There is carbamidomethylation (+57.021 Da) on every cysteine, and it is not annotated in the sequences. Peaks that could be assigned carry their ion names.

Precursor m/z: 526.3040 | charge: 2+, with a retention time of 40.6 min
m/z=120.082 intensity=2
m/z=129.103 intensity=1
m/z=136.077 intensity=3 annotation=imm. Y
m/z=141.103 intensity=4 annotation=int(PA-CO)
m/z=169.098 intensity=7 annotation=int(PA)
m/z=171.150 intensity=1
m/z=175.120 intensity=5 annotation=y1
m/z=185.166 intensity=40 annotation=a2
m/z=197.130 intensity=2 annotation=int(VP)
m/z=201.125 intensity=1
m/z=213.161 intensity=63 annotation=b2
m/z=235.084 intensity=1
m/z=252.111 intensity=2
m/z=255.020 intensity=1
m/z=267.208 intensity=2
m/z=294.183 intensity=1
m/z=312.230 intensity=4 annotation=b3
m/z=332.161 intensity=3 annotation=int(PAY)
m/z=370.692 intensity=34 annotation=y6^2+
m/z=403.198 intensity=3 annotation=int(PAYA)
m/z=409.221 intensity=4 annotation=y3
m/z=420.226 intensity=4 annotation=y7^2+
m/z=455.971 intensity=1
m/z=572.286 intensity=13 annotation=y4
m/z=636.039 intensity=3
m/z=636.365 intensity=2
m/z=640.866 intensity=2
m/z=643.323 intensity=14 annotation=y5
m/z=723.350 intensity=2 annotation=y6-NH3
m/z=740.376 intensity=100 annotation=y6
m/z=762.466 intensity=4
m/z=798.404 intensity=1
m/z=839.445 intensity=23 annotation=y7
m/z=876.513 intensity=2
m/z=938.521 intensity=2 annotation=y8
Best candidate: LVVPAYAYR (prob. 0.99)
Modifications: none; Explained intensity: 92%; Bond coverage: 7 of 8; Protein: Sialidase-2 (NEU2, Q9Y3R4); Protein's organism: Homo sapiens; Measured neutral mass: 1050.593 Da; Residues whose order the peaks leave open: A7-Y8

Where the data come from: Species: Homo sapiens. Fragmentation = HCD.